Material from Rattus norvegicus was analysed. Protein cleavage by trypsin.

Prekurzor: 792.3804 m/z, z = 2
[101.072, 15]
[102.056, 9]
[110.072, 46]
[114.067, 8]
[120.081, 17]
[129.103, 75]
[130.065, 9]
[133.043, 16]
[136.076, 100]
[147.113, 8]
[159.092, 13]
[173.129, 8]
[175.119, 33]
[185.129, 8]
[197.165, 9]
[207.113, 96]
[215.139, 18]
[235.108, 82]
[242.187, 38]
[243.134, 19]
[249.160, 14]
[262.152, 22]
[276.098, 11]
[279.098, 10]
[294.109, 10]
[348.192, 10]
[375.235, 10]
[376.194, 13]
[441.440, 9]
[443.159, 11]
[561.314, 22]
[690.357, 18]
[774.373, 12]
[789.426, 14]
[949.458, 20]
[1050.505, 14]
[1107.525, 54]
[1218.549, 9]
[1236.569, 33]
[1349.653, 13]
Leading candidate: AYLEGTC[Carbamidomethyl]VEWLSR (0.99)
Mods: carbamidomethylation on C7
Molecular formula: C70H106N18O22S
Mass error: +0.8 ppm
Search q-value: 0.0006
Source protein: RT1 class I histocompatibility antigen, AA alpha chain (P16391)
Location: 182-194
Precursor neutral mass: 1582.746 Da
Order not shown by the fragments: A1-Y2
Fragment assignments:
102.056 → E immonium
133.043 → C(cam) immonium
136.076 → Y immonium
159.092 → W immonium
175.119 → y1
207.113 → a2
215.139 → int LE-CO
235.108 → b2
243.134 → int LE
262.152 → y2
348.192 → b3
375.235 → y3
561.314 → y4
690.357 → y5
789.426 → y6
949.458 → y7
1050.505 → y8
1107.525 → y9
1218.549 → y10-H2O
1236.569 → y10
1349.653 → y11